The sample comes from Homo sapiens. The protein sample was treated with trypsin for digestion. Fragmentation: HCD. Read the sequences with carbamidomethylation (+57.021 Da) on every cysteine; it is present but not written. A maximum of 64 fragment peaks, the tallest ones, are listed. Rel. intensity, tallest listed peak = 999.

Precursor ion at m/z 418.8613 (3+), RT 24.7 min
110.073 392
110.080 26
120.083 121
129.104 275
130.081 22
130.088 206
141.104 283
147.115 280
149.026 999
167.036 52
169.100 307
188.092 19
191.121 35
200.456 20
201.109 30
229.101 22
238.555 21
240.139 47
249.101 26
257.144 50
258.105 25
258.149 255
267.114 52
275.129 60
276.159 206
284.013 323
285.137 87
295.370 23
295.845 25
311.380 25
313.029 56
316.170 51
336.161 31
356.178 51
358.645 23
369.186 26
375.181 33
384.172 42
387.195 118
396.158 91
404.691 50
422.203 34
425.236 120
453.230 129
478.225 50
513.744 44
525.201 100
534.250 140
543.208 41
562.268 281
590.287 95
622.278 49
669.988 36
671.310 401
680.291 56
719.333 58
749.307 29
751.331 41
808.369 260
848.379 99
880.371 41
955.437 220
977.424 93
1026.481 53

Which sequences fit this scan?
MPAFHHEEEK
Estimated probability: 99%
Competing matches: none close

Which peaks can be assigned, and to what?
147.115  y1
276.159  y2
534.250  y4
671.310  y5
336.161  y5(2+)
808.369  y6
404.691  y6(2+)
955.437  y7
478.225  y7(2+)
1026.481  y8
513.744  y8(2+)
562.268  y9(2+)
375.181  y9(3+)
129.104  y1-18
130.088  y1-17
258.149  y2-18
387.195  y3-18
201.109  a2
141.104  internal PA-28
169.100  internal PA
249.101  internal HE-18
257.144  internal FH-28
267.114  internal HE
275.129  internal HH
285.137  internal FH
316.170  internal PAF
356.178  internal AFH
396.158  internal HEE
422.203  internal FHH
453.230  internal PAFH
525.201  internal HEEE
719.333  internal PAFHHE
110.073  immonium H
120.083  immonium F